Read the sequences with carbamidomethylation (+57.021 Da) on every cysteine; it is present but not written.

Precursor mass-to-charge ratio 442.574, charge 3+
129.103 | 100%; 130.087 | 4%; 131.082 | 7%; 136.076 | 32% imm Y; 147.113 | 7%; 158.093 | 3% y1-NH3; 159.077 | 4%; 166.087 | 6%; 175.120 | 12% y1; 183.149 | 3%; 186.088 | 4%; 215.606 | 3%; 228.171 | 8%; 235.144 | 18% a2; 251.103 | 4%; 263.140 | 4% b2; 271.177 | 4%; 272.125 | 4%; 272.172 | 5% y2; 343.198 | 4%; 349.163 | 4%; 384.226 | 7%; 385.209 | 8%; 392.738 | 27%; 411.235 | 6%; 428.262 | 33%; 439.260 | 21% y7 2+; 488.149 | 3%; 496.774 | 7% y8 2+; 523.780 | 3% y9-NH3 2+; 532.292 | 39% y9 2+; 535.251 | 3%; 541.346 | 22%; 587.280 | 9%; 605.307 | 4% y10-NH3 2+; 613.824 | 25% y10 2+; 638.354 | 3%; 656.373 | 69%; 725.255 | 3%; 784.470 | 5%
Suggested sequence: VYADVNVHRPR
How sure: almost certain, 99%
Mods: none; Elemental formula: C58H92N20O16; Cleavages seen: 6 of 10; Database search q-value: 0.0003; Organism: Ectocarpus siliculosus; Residues whose order the peaks leave open: V5-R9

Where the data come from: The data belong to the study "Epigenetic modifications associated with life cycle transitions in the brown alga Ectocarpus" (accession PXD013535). The origin of the sample is Ectocarpus siliculosus. Experimental condition: strain: Ec32; material: histones from isolated nuclei; extract: acid-extracted histones, SDS-PAGE gel band, protease digest. Proteins were subjected to digestion with trypsin. The instrument was Q Exactive HF-X, and the fragmentation method was HCD.